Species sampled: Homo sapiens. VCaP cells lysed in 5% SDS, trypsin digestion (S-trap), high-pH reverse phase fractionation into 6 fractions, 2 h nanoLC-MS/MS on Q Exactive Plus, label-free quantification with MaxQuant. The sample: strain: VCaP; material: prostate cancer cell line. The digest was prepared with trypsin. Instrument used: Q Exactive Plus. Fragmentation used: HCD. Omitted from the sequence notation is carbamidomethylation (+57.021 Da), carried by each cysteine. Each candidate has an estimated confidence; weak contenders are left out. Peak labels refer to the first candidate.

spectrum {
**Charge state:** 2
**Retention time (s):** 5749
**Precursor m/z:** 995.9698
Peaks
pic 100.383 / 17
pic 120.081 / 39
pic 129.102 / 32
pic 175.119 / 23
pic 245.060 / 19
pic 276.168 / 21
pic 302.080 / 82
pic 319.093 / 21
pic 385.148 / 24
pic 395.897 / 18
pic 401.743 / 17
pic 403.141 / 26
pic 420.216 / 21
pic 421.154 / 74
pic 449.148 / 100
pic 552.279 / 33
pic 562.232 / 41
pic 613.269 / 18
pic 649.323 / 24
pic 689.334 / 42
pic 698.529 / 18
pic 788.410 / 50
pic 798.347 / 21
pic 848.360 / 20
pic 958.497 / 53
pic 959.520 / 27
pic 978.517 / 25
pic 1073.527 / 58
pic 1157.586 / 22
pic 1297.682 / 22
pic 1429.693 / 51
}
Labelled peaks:
ion	m/z
y(1) +R	175.119
y(2) +T	276.168
y(4) +FE	552.279
y(5) +H	689.334
y(6) +V	788.410
y(8) +GI	958.497
y(9) +D	1073.527
y(12) +DQI	1429.693
b(2) +M[Oxidation]N[Ammonia-loss]	245.060
b(3) +G	302.080
b(4) +F	449.148
b(5) +I	562.232
y(11)-NH3(2+)	649.323
b(4)-CH4SO	385.148
a(4)	421.154
Imm-F	120.081
Top hit: M[Oxidation]N[Ammonia-loss]GFIDQIDGIVHFETR - 0.75 / anything else - 0.25